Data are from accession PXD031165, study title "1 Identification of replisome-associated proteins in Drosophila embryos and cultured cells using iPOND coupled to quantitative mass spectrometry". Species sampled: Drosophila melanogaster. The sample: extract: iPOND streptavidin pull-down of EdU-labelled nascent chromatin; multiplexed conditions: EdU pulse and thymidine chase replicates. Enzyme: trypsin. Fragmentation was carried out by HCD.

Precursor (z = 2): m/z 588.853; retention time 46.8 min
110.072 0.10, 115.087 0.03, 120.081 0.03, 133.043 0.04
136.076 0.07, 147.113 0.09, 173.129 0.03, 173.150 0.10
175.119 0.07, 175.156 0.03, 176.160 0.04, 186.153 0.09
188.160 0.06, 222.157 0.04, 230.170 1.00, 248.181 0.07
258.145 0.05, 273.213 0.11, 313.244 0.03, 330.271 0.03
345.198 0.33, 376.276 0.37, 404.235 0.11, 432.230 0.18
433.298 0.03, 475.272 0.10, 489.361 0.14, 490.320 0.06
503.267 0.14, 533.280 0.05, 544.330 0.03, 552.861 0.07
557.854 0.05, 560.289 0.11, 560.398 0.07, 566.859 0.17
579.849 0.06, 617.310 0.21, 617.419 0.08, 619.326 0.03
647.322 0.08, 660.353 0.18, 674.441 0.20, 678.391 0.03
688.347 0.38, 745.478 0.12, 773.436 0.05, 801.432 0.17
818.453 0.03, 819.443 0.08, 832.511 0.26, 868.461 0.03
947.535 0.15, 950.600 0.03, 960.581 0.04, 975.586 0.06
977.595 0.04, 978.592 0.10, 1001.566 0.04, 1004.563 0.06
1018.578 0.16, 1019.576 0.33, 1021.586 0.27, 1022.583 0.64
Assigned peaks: cleaved tag at 230.17; b1 at 345.20; y1 at 376.28; a2 at 404.24; b2 at 432.23; a3 at 475.27; y2 at 489.36; b3 at 503.27; b4 at 560.29; y3 at 560.40; p-H2O²⁺ at 579.85; b5 at 617.31; y4 at 617.42; a6 at 660.35; y5 at 674.44; b6 at 688.35; y6 at 745.48; a7 at 773.44; b7 at 801.43; y7 at 832.51
Call: [TMT6plex]-DSAGGALK[TMT6plex] - firm, 99%
Formula: C45[13C]8H91N11[15N]2O16 | Share of listed intensity explained: 53% | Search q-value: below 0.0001 | Neutral mass: 1175.691 Da | Order taken from the database: none